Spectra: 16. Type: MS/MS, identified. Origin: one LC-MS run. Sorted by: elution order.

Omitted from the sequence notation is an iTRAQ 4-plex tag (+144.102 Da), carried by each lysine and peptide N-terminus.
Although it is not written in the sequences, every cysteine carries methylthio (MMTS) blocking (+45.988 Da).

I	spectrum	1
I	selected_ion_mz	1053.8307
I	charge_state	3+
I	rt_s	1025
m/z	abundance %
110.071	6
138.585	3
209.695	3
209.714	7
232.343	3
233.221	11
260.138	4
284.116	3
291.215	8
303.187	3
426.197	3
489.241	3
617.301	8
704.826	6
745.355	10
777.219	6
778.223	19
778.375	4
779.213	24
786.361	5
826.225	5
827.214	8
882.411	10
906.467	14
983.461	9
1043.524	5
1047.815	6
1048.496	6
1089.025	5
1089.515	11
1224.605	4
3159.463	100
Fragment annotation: 110.071 is imm(H); 260.138 is b1; 291.215 is y1; 426.197 is int PAAGE; 489.241 is b4; 617.301 is b5; 704.826 is b13++; 745.355 is b6; 786.361 is b14++; 882.411 is b7; 906.467 is y8; 983.461 is b8; 1043.524 is y9; 1047.815 is prec-H2O+++; 1089.025 is y22++; 3159.463 is prec
Call: DATGQQHTPAAGEYAGTGTGTHGAEATGEK
Confidence: 0.90
Next best: none in contention
Formula: C125[13C]6H203N39[15N]2O50 | Backbone bonds with an ion: 11 of 29 | Precursor neutral mass: 3158.470 Da | Order not fixed by the main ion series: A2-G4, P9-E13, A15-T21, G23-E29

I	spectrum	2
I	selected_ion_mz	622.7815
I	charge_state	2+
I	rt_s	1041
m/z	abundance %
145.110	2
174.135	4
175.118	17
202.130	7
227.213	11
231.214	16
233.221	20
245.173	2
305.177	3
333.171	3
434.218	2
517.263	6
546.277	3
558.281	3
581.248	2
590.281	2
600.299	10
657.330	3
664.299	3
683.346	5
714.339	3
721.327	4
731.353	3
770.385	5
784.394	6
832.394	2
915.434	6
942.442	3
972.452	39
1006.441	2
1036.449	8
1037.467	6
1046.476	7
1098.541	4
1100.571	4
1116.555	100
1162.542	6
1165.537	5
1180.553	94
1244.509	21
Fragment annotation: 145.110 is cleaved tag; 174.135 is a1; 175.118 is y1; 202.130 is b1; 305.177 is a2; 333.171 is b2; 434.218 is b3; 517.263 is y4; 581.248 is b4; 664.299 is y5; 1006.441 is b8-CH4SO
Call: GMTM[Oxidation]M[Oxidation]LNDR
Confidence: 0.90
Next best: none in contention
Formula: C45[13C]3H85N14[15N]O17S3 | Backbone bonds with an ion: 6 of 8 | Precursor neutral mass: 1243.548 Da | Order not fixed by the main ion series: L6-D8

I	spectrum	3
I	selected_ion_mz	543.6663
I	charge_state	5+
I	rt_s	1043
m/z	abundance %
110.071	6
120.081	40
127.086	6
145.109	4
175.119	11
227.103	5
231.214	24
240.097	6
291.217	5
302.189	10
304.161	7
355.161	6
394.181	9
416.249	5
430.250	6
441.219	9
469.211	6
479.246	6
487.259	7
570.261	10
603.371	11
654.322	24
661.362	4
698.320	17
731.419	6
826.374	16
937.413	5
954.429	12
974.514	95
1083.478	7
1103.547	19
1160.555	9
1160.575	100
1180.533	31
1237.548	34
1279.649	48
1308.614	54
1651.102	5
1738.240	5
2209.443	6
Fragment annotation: 110.071 is imm(H); 120.081 is imm(F); 145.109 is cleaved tag; 175.119 is y1; 227.103 is int PE; 302.189 is b3++; 304.161 is y2; 355.161 is int PEQ; 394.181 is y9+++; 430.250 is b5++; 441.219 is y3; 469.211 is y7-NH3++; 479.246 is b6-NH3++; 570.261 is y4; 603.371 is b3; 654.322 is b9++; 698.320 is y5; 731.419 is b4; 826.374 is y6; 937.413 is y7-NH3; 954.429 is y7; 974.514 is b6; 1083.478 is y8; 1103.547 is b7; 1160.575 is b8; 1180.533 is y9; 1237.548 is y10
Call: AKDQQDEGFVAGPEQQQEHER
Confidence: 0.99
Next best: none in contention
Formula: C108[13C]6H176N34[15N]2O41 | Backbone bonds with an ion: 17 of 20 | Precursor neutral mass: 2713.295 Da | Order not fixed by the main ion series: A1-D3, V10-A11

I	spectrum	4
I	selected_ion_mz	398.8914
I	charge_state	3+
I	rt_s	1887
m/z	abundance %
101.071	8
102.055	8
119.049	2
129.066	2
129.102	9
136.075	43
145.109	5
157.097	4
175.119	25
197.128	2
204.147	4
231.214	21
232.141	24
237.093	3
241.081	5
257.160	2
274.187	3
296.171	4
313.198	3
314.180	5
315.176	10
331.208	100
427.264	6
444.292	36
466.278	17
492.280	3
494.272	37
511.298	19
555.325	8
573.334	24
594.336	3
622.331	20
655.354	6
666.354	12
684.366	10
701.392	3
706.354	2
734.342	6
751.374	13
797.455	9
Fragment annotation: 101.071 is imm(Q); 102.055 is imm(E); 129.102 is int GV-CO; 136.075 is imm(Y); 145.109 is cleaved tag; 157.097 is int GV; 175.119 is y1; 204.147 is a1; 232.141 is b1; 257.160 is y2-NH3; 274.187 is y2; 313.198 is b2-H2O; 314.180 is y3-NH3; 331.208 is b2; 427.264 is y4-NH3; 444.292 is y4; 466.278 is a3; 494.272 is b3; 555.325 is y5-H2O; 573.334 is y5; 594.336 is a4; 622.331 is b4; 684.366 is y6-NH3; 701.392 is y6; 734.342 is b5-NH3; 751.374 is b5
Call: SVYQELGVR
Confidence: 0.99
Next best: none in contention
Formula: C50[13C]3H87N14[15N]O16 | Backbone bonds with an ion: 7 of 8 | Precursor neutral mass: 1193.652 Da | Order not fixed by the main ion series: L6-G7

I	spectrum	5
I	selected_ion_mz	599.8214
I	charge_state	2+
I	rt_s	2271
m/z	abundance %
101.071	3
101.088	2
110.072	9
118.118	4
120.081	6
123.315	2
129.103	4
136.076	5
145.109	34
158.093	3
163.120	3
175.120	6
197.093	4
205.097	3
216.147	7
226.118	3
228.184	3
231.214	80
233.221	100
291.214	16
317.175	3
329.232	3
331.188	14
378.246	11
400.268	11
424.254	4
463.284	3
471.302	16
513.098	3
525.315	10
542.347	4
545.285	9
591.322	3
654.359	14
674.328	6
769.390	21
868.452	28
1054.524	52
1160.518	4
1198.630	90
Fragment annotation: 120.081 is imm(F); 145.109 is cleaved tag; 291.214 is y1; 331.188 is b1; 378.246 is y2; 525.315 is y3; 545.285 is b3; 654.359 is y4; 674.328 is b4; 769.390 is y5; 868.452 is y6; 1198.630 is prec
Call: WVDEFSK
Confidence: 0.99
Next best: none in contention
Formula: C51[13C]6H83N11[15N]2O15 | Backbone bonds with an ion: 6 of 6 | Precursor neutral mass: 1197.628 Da | Order not fixed by the main ion series: none

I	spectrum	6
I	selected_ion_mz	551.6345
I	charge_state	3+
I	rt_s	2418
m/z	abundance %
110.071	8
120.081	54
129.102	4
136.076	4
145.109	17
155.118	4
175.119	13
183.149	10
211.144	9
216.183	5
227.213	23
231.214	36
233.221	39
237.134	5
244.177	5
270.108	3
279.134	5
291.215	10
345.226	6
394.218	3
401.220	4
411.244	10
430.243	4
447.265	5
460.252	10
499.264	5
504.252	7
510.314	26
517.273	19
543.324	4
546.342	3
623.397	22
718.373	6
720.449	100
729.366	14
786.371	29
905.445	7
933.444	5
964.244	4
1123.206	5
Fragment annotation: 110.071 is imm(H); 120.081 is imm(F); 145.109 is cleaved tag; 175.119 is y1; 183.149 is int PL-CO; 211.144 is int PL; 216.183 is a1; 237.134 is int VH; 244.177 is b1; 270.108 is int GPD; 394.218 is y3-NH3; 411.244 is y3; 460.252 is b3; 499.264 is b4-H2O; 510.314 is y4; 517.273 is b4; 546.342 is int PLVHV; 623.397 is y5; 720.449 is y6; 786.371 is b7; 905.445 is a8; 933.444 is b8
Call: VSEGPDGFPLVHVR
Confidence: 0.99
Next best: none in contention
Formula: C72[13C]3H117N20[15N]O21 | Backbone bonds with an ion: 9 of 13 | Precursor neutral mass: 1651.882 Da | Order not fixed by the main ion series: S2-E3, P5-G7, H12-V13

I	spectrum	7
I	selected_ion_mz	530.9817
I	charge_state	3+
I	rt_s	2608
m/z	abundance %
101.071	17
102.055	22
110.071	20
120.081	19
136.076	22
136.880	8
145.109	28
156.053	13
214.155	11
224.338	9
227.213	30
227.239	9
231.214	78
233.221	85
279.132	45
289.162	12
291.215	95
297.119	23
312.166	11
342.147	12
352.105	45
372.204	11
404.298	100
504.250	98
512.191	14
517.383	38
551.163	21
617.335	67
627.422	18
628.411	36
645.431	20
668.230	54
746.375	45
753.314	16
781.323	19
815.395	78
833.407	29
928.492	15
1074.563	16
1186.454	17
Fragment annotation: 101.071 is imm(Q); 102.055 is imm(E); 145.109 is cleaved tag; 289.162 is b2; 291.215 is y1; 372.204 is b3-H2O; 404.298 is y2; 504.250 is b4; 517.383 is y3; 617.335 is b5; 628.411 is y4-NH3; 645.431 is y4; 746.375 is b6; 815.395 is b7-H2O; 833.407 is b7; 928.492 is b8-H2O; 1074.563 is b9
Call: GSTNLESIQILK
Confidence: 0.99
Next best: none in contention
Formula: C64[13C]6H123N17[15N]2O22 | Backbone bonds with an ion: 9 of 11 | Precursor neutral mass: 1589.923 Da | Order not fixed by the main ion series: G1-S2, T3-N4

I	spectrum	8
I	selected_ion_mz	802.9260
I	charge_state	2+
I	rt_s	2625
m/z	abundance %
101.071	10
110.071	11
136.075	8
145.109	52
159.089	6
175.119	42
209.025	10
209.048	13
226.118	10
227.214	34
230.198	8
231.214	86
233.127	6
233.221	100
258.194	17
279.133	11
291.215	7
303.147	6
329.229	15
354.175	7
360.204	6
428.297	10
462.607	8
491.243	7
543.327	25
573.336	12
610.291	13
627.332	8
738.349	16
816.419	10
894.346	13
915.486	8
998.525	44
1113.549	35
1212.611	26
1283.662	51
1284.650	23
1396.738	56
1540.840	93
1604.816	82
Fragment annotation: 145.109 is cleaved tag; 175.119 is y1; 230.198 is a1; 258.194 is b1; 329.229 is b2; 428.297 is b3; 543.327 is b4; 573.336 is y5; 816.419 is y7; 915.486 is y8; 998.525 is y9-CH4SO; 1113.549 is y10-CH4SO; 1212.611 is y11-CH4SO; 1283.662 is y12-CH4SO
Call: IAVDM[Oxidation]VNEALVDR
Confidence: 0.90
Next best: none in contention
Formula: C65[13C]3H117N18[15N]O23S | Backbone bonds with an ion: 8 of 12 | Precursor neutral mass: 1603.837 Da | Order not fixed by the main ion series: N7-E8, A9-D12

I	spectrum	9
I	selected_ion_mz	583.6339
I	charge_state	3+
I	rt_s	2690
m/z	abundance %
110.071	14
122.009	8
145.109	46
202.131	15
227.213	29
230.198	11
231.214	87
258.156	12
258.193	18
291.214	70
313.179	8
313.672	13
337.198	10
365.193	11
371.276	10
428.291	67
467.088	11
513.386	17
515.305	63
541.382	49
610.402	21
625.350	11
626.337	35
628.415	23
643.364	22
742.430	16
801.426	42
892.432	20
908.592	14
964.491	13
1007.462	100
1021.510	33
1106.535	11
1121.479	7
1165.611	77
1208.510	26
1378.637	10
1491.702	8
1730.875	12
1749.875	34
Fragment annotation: 110.071 is imm(H); 145.109 is cleaved tag; 230.198 is a1; 258.156 is y3++; 258.193 is b1; 291.214 is y1; 313.179 is y4-H2O++; 313.672 is y4-NH3++; 371.276 is b2; 467.088 is int SCDD; 513.386 is a4; 515.305 is y3; 541.382 is b4; 610.402 is b5-H2O; 625.350 is y4-H2O; 626.337 is y4-NH3; 628.415 is b5; 643.364 is y4; 742.430 is y5; 892.432 is b7; 1007.462 is b8; 1106.535 is b9; 1121.479 is y8; 1208.510 is y9; 1491.702 is y12
Call: LLGISCDDVQSHK
Confidence: 0.99
Next best: none in contention
Formula: C68[13C]6H125N19[15N]2O23S2 | Backbone bonds with an ion: 9 of 12 | Precursor neutral mass: 1747.880 Da | Order not fixed by the main ion series: G3-I4, C6-D7, S11-H12

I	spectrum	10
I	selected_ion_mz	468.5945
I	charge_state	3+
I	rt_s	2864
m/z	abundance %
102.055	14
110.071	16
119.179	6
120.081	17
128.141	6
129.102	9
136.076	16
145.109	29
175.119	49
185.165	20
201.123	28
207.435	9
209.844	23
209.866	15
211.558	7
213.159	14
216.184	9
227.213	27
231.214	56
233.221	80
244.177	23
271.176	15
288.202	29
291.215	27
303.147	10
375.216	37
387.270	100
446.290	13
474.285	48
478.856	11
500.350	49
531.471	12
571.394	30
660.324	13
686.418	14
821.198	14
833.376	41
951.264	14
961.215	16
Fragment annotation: 102.055 is imm(E); 145.109 is cleaved tag; 175.119 is y1; 185.165 is int LV-CO; 213.159 is int LV; 216.184 is a1; 244.177 is b1; 271.176 is y2-NH3; 288.202 is y2; 375.216 is b2; 387.270 is y3; 446.290 is a3; 474.285 is b3; 500.350 is y4; 571.394 is y5; 686.418 is y6; 833.376 is b6
Call: VMVEDDALVIR
Confidence: 0.99
Next best: none in contention
Formula: C58[13C]3H106N15[15N]O19S | Backbone bonds with an ion: 9 of 10 | Precursor neutral mass: 1402.762 Da | Order not fixed by the main ion series: E4-D5

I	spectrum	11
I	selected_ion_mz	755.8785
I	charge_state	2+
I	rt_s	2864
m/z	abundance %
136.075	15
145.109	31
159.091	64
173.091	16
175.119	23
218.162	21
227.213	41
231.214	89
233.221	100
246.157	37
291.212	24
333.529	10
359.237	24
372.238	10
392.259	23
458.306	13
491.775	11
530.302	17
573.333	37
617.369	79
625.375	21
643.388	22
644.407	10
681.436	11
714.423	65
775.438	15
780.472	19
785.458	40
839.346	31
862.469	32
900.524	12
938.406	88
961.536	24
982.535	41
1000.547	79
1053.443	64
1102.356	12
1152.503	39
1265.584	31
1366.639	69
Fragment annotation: 145.109 is cleaved tag; 175.119 is y1; 218.162 is a1; 246.157 is b1; 359.237 is b2; 458.306 is b3; 573.333 is b4; 839.346 is y9; 938.406 is y10; 1053.443 is y11; 1152.503 is y12; 1265.584 is y13
Call: TIVDVGCGIGGSSR
Confidence: 0.90
Next best: none in contention
Formula: C58[13C]3H107N18[15N]O21S2 | Backbone bonds with an ion: 6 of 13 | Precursor neutral mass: 1509.742 Da | Order not fixed by the main ion series: G6-S13

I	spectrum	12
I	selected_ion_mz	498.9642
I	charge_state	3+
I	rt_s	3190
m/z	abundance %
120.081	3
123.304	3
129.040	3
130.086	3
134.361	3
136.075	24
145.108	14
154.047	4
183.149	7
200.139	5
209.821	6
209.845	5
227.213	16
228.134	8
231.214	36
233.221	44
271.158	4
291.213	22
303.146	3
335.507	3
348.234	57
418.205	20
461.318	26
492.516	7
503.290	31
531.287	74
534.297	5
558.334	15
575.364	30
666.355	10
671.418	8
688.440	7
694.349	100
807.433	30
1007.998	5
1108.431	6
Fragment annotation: 136.075 is imm(Y); 145.108 is cleaved tag; 200.139 is int IN-CO; 228.134 is int IN; 291.213 is y1; 348.234 is y2; 418.205 is b3; 461.318 is y3; 503.290 is a4; 531.287 is b4; 558.334 is y4-NH3; 575.364 is y4; 666.355 is a5; 671.418 is y5-NH3; 688.440 is y5; 694.349 is b5; 807.433 is b6
Call: TDGIYIINLGK
Confidence: 0.99
Next best: none in contention
Formula: C63[13C]6H115N15[15N]2O19 | Backbone bonds with an ion: 8 of 10 | Precursor neutral mass: 1493.871 Da | Order not fixed by the main ion series: T1-G3

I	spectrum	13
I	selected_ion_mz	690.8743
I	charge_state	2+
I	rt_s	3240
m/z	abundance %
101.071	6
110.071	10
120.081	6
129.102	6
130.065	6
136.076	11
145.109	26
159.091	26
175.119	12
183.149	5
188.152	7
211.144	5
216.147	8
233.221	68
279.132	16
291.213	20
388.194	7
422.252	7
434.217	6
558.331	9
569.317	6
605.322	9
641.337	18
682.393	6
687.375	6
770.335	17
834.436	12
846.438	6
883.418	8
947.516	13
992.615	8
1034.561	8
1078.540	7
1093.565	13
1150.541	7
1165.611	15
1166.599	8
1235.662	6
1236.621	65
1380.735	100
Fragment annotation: 101.071 is imm(Q); 120.081 is imm(F); 145.109 is cleaved tag; 175.119 is y1; 188.152 is a1; 216.147 is b1; 434.217 is b3; 558.331 is y5; 687.375 is y6; 834.436 is y7; 947.516 is y8; 1034.561 is y9; 1165.611 is y10; 1380.735 is prec
Call: AMSLFEGVVQR
Confidence: 0.99
Next best: none in contention
Formula: C58[13C]3H101N16[15N]O17S | Backbone bonds with an ion: 7 of 10 | Precursor neutral mass: 1379.734 Da | Order not fixed by the main ion series: G7-Q10

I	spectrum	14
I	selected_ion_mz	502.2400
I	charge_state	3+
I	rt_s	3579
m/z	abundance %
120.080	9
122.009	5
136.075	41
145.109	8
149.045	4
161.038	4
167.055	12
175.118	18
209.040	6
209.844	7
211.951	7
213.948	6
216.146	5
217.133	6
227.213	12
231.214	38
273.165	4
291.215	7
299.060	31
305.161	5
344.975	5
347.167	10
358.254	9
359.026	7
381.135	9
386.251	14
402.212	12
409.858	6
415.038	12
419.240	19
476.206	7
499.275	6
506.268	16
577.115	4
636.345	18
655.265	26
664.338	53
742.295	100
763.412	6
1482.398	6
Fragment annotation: 120.080 is imm(F); 136.075 is imm(Y); 145.109 is cleaved tag; 175.118 is y1; 216.146 is b1; 273.165 is b2; 305.161 is y2-NH3; 358.254 is a3; 386.251 is b3; 402.212 is y3-NH3; 419.240 is y3; 506.268 is y4; 636.345 is a5; 655.265 is y5; 664.338 is b5; 742.295 is y6; 763.412 is b6
Call: AGLDYVSCSPFR
Confidence: 0.99
Next best: none in contention
Formula: C63[13C]3H101N16[15N]O19S2 | Backbone bonds with an ion: 9 of 11 | Precursor neutral mass: 1503.698 Da | Order not fixed by the main ion series: D4-Y5, P10-F11

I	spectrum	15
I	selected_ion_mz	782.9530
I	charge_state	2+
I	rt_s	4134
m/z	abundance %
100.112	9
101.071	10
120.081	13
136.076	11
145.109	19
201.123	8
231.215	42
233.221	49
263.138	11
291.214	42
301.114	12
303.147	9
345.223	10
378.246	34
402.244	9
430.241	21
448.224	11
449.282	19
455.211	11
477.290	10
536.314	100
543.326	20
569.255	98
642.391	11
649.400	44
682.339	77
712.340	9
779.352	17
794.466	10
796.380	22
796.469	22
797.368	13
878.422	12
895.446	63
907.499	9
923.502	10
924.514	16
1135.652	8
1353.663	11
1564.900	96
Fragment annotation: 120.081 is imm(F); 145.109 is cleaved tag; 291.214 is y1; 402.244 is a3; 430.241 is b3; 477.290 is y2; 543.326 is b4; 642.391 is b5; 794.466 is y5; 923.502 is y6; 1135.652 is y8; 1564.900 is prec
Call: EGVLVEGLFWK
Confidence: 0.90
Next best: none in contention
Formula: C70[13C]6H117N15[15N]2O18 | Backbone bonds with an ion: 6 of 10 | Precursor neutral mass: 1563.891 Da | Order not fixed by the main ion series: E1-V3, G7-F9

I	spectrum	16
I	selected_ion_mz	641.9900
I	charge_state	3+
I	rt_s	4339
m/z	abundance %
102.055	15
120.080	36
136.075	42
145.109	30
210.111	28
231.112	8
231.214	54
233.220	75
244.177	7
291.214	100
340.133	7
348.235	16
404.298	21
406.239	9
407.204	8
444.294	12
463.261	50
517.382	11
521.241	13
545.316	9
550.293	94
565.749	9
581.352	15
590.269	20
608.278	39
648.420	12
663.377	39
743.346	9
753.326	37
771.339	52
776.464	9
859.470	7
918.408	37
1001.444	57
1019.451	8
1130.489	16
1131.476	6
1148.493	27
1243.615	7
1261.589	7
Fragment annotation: 102.055 is imm(E); 120.080 is imm(F); 136.075 is imm(Y); 145.109 is cleaved tag; 291.214 is y1; 406.239 is y2; 407.204 is b2; 463.261 is y3; 521.241 is b3; 550.293 is y4; 590.269 is b4-H2O; 608.278 is b4; 663.377 is y5; 743.346 is a5; 753.326 is b5-H2O; 771.339 is b5; 776.464 is y6; 918.408 is b6; 1001.444 is b7-H2O; 1019.451 is b7; 1130.489 is b8-H2O; 1131.476 is b8-NH3; 1148.493 is b8; 1261.589 is b9
Call: FDNSYFTELLSGDK
Confidence: 0.99
Next best: none in contention
Formula: C82[13C]6H130N18[15N]2O28 | Backbone bonds with an ion: 12 of 13 | Precursor neutral mass: 1922.948 Da | Order not fixed by the main ion series: F1-D2

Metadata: Organisms in this study: Triticum aestivum and Triticum turgidum subsp. durum. Sample details: material: wholemeal flour (grain); extract: total extractable protein (50% 1-propanol, Tris-HCl, DTT), tryptic peptides; itraq mix: control cultivar (114, 116) and ATI-silenced line (115, 117). The digest was prepared with trypsin. Note that the instrument was Q Exactive HF.